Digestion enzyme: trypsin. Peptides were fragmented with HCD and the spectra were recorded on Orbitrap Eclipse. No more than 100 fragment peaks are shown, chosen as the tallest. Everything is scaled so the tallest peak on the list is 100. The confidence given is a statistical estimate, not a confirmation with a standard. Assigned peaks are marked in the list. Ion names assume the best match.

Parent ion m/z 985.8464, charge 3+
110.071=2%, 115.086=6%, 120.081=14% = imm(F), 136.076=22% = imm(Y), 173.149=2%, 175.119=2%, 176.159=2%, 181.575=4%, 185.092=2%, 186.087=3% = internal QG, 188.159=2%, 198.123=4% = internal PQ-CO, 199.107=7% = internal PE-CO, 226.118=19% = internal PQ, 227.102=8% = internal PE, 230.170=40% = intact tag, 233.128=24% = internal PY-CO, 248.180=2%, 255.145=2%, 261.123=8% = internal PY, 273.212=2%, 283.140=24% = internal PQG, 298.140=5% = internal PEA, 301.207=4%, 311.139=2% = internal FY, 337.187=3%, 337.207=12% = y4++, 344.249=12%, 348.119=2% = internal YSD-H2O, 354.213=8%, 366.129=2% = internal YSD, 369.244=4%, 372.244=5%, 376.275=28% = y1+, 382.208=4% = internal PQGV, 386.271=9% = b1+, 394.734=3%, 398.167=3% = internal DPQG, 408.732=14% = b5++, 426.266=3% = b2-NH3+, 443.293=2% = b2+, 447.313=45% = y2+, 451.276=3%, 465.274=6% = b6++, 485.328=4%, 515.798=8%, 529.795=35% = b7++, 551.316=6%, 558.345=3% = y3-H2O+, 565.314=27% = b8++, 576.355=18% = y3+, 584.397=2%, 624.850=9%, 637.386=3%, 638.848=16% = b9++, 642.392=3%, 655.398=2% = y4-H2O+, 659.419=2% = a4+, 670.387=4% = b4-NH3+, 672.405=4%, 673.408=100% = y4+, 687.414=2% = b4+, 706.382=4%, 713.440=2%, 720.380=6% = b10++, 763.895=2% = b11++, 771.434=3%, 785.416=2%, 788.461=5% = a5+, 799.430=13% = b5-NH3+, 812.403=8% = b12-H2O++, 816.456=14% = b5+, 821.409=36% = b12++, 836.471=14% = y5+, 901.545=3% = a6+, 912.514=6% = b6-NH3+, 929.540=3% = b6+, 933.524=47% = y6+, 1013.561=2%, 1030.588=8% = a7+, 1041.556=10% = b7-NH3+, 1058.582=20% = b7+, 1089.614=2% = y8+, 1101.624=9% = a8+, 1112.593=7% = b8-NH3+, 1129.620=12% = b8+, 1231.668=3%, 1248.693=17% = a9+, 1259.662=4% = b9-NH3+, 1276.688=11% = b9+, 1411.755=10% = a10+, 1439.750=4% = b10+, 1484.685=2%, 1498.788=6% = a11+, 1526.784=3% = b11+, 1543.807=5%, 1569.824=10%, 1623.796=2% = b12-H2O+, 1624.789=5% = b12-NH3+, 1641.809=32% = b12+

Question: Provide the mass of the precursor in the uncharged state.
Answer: A neutral mass of 2954.517 Da follows from (m/z − 1.00728) × 3.

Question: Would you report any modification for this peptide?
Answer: Yes, it has a TMT 6/10/11-plex tag on the N-terminus and a TMT 6/10/11-plex tag on K22.

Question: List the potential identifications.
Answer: [+229.1629]-RGPFELEAFYSDPQGVPYPEAK[+229.1629], probability 99%

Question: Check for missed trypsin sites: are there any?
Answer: Cleavage did not occur after R1; the total is 1.